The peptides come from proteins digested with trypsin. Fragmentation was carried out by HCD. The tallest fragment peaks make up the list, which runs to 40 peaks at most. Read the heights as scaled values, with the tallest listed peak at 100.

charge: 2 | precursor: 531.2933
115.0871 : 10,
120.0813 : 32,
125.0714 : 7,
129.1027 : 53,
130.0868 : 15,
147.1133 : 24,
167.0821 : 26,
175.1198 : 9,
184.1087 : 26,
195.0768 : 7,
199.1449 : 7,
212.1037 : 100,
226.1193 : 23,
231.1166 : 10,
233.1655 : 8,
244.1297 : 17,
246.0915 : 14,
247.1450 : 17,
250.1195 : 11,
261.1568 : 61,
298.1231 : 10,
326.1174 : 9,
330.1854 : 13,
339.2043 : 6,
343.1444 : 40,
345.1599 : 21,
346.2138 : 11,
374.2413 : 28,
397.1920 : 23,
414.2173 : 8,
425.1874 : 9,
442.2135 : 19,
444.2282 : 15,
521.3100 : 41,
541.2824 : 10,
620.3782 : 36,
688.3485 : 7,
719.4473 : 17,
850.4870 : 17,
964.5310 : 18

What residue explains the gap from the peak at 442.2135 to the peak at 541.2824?
The distance between the peaks is 99.0689, which fits the residue mass of valine (V), 99.0684.

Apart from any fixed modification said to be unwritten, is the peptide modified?
Nope.

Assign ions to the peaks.
212.1037 (b2) | 261.1568 (y2) | 129.1027 (y1-H2O) | 521.3100 (y4) | 343.1444 (b3) | 620.3782 (y5) | 120.0813 (immonium F) | 374.2413 (y3) | 184.1087 (a2) | 147.1133 (y1) | 345.1599 (NMV internal) | 442.2135 (b4) | 964.5310 (y8) | 719.4473 (y6) | 850.4870 (y7) | 244.1297 (y2-NH3) | 247.1450 (VF internal) | 444.2282 (NMVV internal) | 130.0868 (y1-NH3) | 246.0915 (NM internal) | 330.1854 (MVV internal) | 346.2138 (VVF internal) | 541.2824 (b5) | 231.1166 (MV internal) | 425.1874 (b4-NH3) | 326.1174 (b3-NH3) | 414.2173 (a4) | 688.3485 (b6) | 199.1449 (VV internal) | 195.0768 (b2-NH3)

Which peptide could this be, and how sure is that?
{"PNMVVFLNK": "firm"}

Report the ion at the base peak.
You are looking at b2 at m/z 212.1037, which corresponds to the first 2 residues (PN), charge 1+.

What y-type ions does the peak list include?
y1, y2, y3, y4, y5, y6, y7 and y8.

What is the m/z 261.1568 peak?
The signal at m/z 261.1568 is annotated y2: the last 2 residues (NK), charge 1+.

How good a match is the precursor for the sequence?
m/z calculated: 531.2942. Resulting error: -1.8 ppm.